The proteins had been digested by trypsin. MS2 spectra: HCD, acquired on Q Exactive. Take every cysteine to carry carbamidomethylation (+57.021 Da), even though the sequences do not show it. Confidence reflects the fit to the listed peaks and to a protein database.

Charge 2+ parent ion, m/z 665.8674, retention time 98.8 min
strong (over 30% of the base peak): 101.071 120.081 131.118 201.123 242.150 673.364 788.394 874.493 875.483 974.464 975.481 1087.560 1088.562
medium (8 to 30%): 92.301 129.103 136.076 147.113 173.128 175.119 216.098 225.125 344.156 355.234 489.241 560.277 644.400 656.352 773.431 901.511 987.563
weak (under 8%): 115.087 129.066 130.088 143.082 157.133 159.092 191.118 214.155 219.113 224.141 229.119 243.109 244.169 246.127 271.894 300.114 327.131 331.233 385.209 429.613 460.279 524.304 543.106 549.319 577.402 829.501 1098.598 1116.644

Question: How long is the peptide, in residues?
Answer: It has 12 residues.

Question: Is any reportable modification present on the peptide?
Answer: No, none to report.

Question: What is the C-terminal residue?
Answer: Lysine (K)

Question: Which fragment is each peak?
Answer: 147.113 = y1 +K, 331.233 = y3 +AI, 460.279 = y4 +E, 644.400 = y6 +AL, 773.431 = y7 +E, 874.493 = y8 +T, 987.563 = y9 +L, 216.098 = b2 +TN, 344.156 = b3 +Q, 129.103 = y1-H2O, 130.088 = y1-NH3, 1098.598 = y10-NH3, 549.319 = y10-H2O++, 327.131 = b3-NH3, 385.209 = internal-ALEA, 101.071 = imm Q

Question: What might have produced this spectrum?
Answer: TNQLTEALEAIK
Estimated confidence: 99%
Other possibilities: none
Likely co-fragmented peptide: LQLWDIAGQER, 2+, precursor 664.85. Ions: 175.119 = y1, 242.150 = b2, 355.234 = b3, 489.241 = y4, 560.277 = y5, 673.364 = y6, 788.394 = y7, 974.464 = y8, 1087.560 = y9